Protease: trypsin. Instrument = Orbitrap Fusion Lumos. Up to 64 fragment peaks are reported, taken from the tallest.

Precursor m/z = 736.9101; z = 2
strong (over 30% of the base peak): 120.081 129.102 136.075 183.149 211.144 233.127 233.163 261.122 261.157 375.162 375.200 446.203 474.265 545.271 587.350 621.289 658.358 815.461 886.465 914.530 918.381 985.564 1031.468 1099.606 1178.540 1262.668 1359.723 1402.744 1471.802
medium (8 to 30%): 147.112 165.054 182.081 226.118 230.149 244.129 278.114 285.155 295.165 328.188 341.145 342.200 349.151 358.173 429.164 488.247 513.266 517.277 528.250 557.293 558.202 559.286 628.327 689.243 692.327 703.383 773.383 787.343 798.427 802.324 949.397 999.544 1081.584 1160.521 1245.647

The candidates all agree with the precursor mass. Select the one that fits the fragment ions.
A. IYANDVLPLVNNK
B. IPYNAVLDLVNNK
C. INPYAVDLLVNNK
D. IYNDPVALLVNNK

The peptide is IPYNAVLDLVNNK (B).

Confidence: 0.99
Assigned peaks:
147.11: y1
261.16: y2
375.20: y3
474.27: y4
587.35: y5
815.46: y7
914.53: y8
985.56: y9
1099.61: y10
1262.67: y11
1359.72: y12
211.14: b2
488.25: b4
559.29: b5
658.36: b6
886.47: b8
999.54: b9
129.10: y1-H2O
244.13: y2-NH3
358.17: y3-NH3
798.43: y7-NH3
1245.65: y11-NH3
1081.58: b10-NH3
183.15: a2
233.13: int PY-CO
261.12: int PY
278.11: int YN
285.16: int NAV
328.19: int VLD
342.20: int LDL
349.15: int YNA
446.20: int PYNA
545.27: int PYNAV
136.08: imm. Y